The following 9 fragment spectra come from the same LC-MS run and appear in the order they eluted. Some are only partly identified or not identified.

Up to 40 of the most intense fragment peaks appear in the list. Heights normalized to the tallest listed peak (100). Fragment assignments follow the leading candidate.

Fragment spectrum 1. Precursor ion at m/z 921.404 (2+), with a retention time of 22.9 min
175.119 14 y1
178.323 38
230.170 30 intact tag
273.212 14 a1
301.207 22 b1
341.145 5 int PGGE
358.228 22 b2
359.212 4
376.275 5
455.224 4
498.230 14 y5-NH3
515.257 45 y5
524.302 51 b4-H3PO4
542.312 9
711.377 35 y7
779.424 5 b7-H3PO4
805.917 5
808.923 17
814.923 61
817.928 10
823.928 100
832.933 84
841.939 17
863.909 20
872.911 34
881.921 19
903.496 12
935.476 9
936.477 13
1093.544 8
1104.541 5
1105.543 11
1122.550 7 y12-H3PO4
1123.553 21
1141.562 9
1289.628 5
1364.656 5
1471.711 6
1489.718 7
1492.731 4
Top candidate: [TMT6plex]-AGPS[Phospho]PASSS[Phospho]PVPGGER, 0.65; else [TMT6plex]-AGPSPAS[Phospho]SS[Phospho]PVPGGER, 0.10; else [TMT6plex]-AGPS[Phospho]PASS[Phospho]SPVPGGER, 0.10; else another sequence or form, 0.15
The fragments leave the site open.

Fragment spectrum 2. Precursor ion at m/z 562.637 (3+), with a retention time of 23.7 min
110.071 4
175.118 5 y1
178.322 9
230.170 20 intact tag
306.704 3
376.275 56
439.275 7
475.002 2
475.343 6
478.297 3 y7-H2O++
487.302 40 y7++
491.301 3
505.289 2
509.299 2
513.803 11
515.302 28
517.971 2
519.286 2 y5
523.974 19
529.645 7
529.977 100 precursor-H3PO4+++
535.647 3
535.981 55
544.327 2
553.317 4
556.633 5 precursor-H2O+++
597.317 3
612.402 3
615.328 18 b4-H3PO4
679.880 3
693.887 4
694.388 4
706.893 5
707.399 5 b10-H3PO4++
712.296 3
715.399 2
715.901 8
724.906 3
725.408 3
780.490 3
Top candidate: [TMT6plex]-SQTS[Phospho]PK[TMT6plex]GSLSR, 0.60; else [TMT6plex]-S[Phospho]QTSPK[TMT6plex]GSLSR, 0.20; else [TMT6plex]-SQT[Phospho]SPK[TMT6plex]GSLSR, 0.05; else another sequence or form, 0.15
The fragments leave the site open.

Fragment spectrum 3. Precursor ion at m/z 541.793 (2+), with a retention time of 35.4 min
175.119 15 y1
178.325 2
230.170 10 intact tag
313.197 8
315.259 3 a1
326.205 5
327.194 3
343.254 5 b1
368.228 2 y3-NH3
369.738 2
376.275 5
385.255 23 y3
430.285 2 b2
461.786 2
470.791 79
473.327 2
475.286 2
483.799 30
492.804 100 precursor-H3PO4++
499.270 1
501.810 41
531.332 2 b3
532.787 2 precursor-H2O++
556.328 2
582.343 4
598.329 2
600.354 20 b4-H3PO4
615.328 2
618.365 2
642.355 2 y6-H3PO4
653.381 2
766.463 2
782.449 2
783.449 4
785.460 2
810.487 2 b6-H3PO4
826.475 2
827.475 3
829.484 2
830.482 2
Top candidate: [TMT6plex]-ISTS[Phospho]PIR, 0.98

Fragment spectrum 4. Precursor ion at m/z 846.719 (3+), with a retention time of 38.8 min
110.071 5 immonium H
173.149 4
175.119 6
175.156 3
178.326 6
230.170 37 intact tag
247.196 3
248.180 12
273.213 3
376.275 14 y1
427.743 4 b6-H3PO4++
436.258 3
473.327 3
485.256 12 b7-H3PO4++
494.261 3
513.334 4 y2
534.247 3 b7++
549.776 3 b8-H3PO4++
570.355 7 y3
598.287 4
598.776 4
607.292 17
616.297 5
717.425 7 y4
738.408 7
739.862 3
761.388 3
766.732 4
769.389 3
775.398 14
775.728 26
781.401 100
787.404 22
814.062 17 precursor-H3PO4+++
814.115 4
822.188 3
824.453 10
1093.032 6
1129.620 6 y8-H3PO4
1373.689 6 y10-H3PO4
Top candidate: [TMT6plex]-RAS[Phospho]RGDDEDIS[Phospho]TEFGHK[TMT6plex], 0.65; else [TMT6plex]-RAS[Phospho]RGDDEDIST[Phospho]EFGHK[TMT6plex], 0.35
The fragments leave the site open.

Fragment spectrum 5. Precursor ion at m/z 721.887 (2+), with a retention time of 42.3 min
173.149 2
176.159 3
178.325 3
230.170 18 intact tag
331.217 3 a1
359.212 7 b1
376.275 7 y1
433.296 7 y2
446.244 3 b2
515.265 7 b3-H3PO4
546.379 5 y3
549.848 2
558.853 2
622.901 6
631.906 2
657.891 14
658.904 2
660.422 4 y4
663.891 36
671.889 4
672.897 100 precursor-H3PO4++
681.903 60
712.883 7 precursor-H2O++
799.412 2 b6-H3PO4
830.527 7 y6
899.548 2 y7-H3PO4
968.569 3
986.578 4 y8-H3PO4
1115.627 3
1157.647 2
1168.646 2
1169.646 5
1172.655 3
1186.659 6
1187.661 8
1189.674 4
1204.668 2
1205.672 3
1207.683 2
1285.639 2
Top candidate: [TMT6plex]-ESS[Phospho]GLNLGK[TMT6plex], 0.98

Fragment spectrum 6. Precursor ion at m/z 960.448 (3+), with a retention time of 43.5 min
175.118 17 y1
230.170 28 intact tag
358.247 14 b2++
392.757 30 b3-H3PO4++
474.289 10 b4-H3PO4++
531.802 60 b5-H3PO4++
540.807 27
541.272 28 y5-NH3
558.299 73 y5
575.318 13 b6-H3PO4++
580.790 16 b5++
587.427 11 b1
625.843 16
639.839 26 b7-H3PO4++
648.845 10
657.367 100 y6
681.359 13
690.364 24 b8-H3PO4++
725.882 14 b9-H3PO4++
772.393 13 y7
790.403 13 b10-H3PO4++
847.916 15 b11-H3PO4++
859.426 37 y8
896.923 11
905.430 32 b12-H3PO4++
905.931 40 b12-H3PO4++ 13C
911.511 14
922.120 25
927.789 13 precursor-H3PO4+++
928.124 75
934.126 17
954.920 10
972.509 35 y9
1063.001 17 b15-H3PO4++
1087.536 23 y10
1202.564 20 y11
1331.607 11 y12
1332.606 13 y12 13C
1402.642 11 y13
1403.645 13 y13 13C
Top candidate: [TMT6plex]-K[TMT6plex]QS[Phospho]YDSETAEDDISDVPGTQR, 0.99

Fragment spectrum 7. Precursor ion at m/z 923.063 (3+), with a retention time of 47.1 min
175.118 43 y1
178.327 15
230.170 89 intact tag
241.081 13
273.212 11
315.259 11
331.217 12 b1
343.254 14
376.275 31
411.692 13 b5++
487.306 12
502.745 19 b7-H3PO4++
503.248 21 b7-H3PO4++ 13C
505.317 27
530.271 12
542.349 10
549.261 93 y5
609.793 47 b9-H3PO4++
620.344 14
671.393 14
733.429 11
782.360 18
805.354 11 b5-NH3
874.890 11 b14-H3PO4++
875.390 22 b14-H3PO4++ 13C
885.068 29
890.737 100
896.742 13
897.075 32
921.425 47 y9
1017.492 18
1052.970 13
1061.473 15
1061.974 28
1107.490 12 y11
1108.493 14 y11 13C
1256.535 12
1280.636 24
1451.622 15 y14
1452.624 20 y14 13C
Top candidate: [TMT6plex]-TC[Methylthio]EGRLS[Phospho]VDSQEADSGLDSGTER, 0.90

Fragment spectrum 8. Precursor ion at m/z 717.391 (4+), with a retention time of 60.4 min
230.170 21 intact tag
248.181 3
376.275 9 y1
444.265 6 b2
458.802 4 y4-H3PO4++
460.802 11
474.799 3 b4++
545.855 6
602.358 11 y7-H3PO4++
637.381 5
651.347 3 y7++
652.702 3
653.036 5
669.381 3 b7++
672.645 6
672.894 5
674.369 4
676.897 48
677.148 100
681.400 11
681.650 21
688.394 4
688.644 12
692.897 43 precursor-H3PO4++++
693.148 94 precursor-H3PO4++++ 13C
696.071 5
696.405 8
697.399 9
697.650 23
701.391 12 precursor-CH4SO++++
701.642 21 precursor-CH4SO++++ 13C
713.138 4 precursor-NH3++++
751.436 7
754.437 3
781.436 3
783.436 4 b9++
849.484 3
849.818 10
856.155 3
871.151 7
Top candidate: [TMT6plex]-VDK[TMT6plex]FM[Oxidation]IELDGTENK[TMT6plex]S[Phospho]K[TMT6plex], 0.85; else another sequence or form, 0.15

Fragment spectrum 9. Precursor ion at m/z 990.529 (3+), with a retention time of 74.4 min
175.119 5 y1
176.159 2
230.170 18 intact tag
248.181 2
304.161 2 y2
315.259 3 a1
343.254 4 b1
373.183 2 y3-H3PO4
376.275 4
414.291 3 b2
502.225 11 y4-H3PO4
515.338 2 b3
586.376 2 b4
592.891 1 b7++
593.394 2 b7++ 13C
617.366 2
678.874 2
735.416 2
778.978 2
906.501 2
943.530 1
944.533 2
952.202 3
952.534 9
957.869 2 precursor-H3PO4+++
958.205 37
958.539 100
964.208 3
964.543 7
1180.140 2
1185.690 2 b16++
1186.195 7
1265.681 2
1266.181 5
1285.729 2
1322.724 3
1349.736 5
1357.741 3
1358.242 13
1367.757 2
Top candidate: [TMT6plex]-LATALQK[TMT6plex]LEEAEK[TMT6plex]AADES[Phospho]ER, 0.90

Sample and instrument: The biological source of the sample is Mus musculus. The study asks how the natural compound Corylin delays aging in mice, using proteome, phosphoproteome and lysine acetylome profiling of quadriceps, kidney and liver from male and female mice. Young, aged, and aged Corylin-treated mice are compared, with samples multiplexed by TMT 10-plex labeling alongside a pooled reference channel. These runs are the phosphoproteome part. Tissue proteins extracted, trypsin digested, TMT 10-plex labeled and pooled; acetyl-lysine immunoaffinity enrichment, then TiO2 phosphopeptide enrichment of flow-through; 2D nanoLC-MS/MS on Dionex UltiMate 3000 with Orbitrap Fusion Lumos, MS2 quantification. Recorded for this sample: strain: C57BL/6J; material: quadriceps muscle; extract: TiO2 phosphopeptide enrichment (acetyl-lysine flow-through); sex: female; mixed groups: young, aged, aged + Corylin, pooled reference. Protease: trypsin. The mass spectrometer used for acquisition was Orbitrap Fusion Lumos.